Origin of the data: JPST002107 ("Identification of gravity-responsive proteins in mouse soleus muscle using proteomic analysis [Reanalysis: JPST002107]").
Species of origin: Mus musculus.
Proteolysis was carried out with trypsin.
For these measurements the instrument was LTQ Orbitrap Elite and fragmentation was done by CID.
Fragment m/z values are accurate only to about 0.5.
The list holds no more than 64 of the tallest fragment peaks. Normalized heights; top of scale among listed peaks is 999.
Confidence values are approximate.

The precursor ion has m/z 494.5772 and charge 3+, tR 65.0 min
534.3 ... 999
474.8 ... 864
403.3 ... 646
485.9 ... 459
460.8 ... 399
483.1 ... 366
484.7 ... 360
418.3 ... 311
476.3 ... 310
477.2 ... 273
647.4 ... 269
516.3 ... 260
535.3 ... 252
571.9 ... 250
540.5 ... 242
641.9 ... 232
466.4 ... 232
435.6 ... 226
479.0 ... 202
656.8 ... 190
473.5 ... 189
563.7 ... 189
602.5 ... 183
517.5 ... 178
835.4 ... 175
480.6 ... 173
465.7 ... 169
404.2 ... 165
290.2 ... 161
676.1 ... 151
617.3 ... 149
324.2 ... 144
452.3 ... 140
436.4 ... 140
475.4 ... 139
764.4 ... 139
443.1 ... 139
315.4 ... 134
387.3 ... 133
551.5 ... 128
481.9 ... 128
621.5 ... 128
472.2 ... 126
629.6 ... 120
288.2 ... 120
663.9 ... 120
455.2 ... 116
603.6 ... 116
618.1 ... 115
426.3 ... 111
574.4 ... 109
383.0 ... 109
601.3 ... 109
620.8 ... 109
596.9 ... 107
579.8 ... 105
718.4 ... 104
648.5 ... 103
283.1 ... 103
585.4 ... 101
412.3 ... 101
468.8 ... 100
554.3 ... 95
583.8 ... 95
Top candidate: MM(+15.99)KDLEALMLDR (0.60) / M(+15.99)MKDLEALMLDR (0.35)
Same sequence; the site is what is uncertain.
Source protein: Phosphoglucomutase-1 (Pgm1, Q9D0F9)
Taxon: Mus musculus
Fragment assignments, assuming the first:
* 290.2 = y2
* 403.3 = y3
* 404.2 = y3 M+1
* 418.3 = b7++
* 474.8 = b8++
* 534.3 = y4
* 535.3 = y4 M+1
* 540.5 = b9++
* 596.9 = b10++
* 602.5 = y10++
* 617.3 = b5-H2O
* 647.4 = y5
* 648.5 = y5 M+1
* 676.1 = y11++
* 718.4 = y6
* 764.4 = b6
* 835.4 = b7